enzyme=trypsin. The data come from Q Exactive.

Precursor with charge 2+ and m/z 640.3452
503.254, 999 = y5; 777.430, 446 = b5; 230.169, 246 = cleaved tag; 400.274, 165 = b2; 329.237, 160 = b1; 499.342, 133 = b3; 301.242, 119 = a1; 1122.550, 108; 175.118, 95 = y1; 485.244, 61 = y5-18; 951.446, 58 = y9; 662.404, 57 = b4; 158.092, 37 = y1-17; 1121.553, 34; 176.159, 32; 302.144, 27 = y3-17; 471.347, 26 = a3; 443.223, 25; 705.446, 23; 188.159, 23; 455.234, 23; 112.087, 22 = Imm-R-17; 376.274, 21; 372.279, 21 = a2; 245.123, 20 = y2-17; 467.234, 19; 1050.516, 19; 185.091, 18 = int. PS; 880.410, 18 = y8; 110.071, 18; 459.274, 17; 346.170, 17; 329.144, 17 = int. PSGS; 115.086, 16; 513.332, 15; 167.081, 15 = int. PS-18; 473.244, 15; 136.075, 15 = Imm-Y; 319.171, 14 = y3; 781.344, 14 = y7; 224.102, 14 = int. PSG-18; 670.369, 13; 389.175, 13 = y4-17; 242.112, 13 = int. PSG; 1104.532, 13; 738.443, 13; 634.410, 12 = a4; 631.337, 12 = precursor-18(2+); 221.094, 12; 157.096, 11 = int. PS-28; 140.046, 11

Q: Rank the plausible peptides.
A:
* [+229.1629]-VAVYDPSGSR (0.99)

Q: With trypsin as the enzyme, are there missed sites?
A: Zero.